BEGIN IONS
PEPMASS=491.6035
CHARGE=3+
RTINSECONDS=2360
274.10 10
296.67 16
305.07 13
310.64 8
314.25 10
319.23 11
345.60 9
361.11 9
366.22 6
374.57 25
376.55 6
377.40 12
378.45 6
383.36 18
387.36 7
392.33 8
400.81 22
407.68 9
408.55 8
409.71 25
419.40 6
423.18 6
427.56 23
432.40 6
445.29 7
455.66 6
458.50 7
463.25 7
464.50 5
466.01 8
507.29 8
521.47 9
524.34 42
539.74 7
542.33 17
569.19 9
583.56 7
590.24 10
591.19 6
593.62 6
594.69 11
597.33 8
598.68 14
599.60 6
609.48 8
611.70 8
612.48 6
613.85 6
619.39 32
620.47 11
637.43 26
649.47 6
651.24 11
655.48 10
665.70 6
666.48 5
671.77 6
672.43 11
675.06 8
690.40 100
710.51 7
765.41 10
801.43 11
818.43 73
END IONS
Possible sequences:
#1 EKVNALQAELTEK: 99%
Calculated mass: 1471.7882 Da; Matched intensity: 46%; Order not fixed by the main ion series: E1-A5, E9-K13
Peak labels: 319.23 is b(6)-H2O^2 | 383.36 is b(7)-H2O^2 | 392.33 is b(7)^2 | 409.71 is y(7)^2 | 524.34 is b(5)-H2O | 542.33 is b(5) | 619.39 is y(5) | 620.47 is y(5) M+1 | 637.43 is b(6)-H2O | 672.43 is y(12)^2 or y(6)-H2O | 690.40 is y(6) | 801.43 is y(7)-NH3 | 818.43 is y(7)

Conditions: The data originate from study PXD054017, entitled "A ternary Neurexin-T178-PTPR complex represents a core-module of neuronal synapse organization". Organisms in this study: Mus musculus and Rattus norvegicus. Conditions of this sample: material: brain membrane fraction; genotype: NRX3 knockout; treatment: affinity purification with anti-NRX3; method: Orbitrap Elite, CID top10. Cleavage enzyme: trypsin. Frag. method: CID. Low-resolution MS/MS; allow 0.5 m/z on fragment masses.